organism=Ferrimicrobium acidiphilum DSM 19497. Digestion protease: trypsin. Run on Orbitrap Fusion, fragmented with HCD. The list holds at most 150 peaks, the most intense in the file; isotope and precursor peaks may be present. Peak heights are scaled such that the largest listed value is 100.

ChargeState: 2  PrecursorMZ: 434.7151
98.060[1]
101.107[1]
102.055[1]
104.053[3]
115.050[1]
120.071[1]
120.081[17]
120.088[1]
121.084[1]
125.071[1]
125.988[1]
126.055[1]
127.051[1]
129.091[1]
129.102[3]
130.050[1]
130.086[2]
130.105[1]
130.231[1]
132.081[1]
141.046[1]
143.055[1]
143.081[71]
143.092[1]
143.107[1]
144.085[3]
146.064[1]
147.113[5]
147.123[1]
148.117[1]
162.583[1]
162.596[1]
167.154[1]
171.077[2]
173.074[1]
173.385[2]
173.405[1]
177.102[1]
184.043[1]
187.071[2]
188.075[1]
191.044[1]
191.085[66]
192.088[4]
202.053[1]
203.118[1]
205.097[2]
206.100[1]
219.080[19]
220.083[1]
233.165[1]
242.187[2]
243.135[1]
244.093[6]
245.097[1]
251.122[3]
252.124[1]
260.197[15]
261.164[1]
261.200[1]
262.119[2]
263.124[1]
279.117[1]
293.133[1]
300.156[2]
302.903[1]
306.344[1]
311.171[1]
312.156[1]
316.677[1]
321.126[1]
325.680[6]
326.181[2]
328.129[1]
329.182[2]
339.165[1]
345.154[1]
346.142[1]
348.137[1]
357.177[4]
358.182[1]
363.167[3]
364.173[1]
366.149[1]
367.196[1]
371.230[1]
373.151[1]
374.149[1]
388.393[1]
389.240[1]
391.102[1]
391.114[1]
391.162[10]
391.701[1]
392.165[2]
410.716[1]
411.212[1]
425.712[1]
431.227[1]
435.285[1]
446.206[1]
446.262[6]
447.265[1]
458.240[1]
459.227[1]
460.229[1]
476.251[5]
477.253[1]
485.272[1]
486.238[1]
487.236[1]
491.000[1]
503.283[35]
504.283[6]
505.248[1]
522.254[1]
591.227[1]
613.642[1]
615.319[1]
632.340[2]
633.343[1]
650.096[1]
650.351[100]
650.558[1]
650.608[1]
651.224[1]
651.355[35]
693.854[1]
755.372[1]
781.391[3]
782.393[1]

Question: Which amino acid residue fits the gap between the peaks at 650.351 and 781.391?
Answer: The gap amounts to 131.040; the matching residue is methionine (M) at residue mass 131.040.

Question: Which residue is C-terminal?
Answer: Lysine, symbol K.

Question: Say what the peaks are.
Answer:
K immonium: 101.107
E immonium: 102.055
M immonium: 104.053
int GG: 115.050
F immonium: 120.081
F immonium isotope: 121.084
y1-H2O: 129.102
y1-NH3: 130.086
y1-H2O isotope: 130.105
y1: 147.113
y1 isotope: 148.117
int FG-CO: 177.102
int GE: 187.071
int GE isotope: 188.075
a2: 191.085
a2 isotope: 192.088
int FG: 205.097
int FG isotope: 206.100
b2: 219.080
b2 isotope: 220.083
y2-H2O: 242.187
int EL: 243.135
int GGE: 244.093
int GGE isotope: 245.097
int MF-CO: 251.122
int MF-CO isotope: 252.124
y2: 260.197
y2 isotope: 261.200
int FGG: 262.119
int FGG isotope: 263.124
int MF: 279.117
int GEL: 300.156
y6-H2O^2: 316.677
y6^2: 325.680
y6^2 isotope: 326.181
b3-H2O: 348.137
int GGEL: 357.177
int GGEL isotope: 358.182
b3: 366.149
y3-H2O: 371.230
y3: 389.240
int FGGE: 391.162
int FGGE isotope: 392.165
precursor-H2O^2: 425.712
y4: 446.262
y4 isotope: 447.265
y5-H2O: 485.272
y5: 503.283
y5 isotope: 504.283
b6-H2O: 591.227
y6-H2O: 632.340
y6-H2O isotope: 633.343
y6: 650.351
y7: 781.391
y7 isotope: 782.393

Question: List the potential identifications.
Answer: SMFGGELK (confidence 99%)

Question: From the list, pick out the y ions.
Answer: y1, y2, y3, y4, y5, y6 and y7.